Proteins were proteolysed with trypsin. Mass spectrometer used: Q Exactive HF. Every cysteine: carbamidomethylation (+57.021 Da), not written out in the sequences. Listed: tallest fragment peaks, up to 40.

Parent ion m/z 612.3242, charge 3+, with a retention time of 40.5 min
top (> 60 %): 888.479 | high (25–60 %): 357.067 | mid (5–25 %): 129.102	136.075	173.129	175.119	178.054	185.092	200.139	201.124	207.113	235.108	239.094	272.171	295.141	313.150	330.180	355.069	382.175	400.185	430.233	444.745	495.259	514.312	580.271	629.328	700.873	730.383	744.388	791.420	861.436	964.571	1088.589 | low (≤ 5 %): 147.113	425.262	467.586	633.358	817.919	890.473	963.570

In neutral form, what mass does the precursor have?
The expression (m/z − 1.00728) × 3 evaluates to 1833.951 Da.

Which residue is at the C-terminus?
Arginine, written R.

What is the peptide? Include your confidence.
LSFSPSQSLPASHAHLR (prob. 99%)

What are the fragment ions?
  173.129 a2
  175.119 y1
  185.092 internal-SP
  201.124 b2
  207.113 internal-SF-CO
  235.108 internal-SF
  295.141 internal-PSQ-H2O
  313.150 internal-PSQ
  330.180 b3-H2O
  400.185 internal-SPSQ
  425.262 y3
  444.745 y8²⁺
  633.358 y5
  700.873 y13²⁺
  744.388 y14²⁺
  791.420 y7
  817.919 y15²⁺
  861.436 y16²⁺
  888.479 y8
  1088.589 y10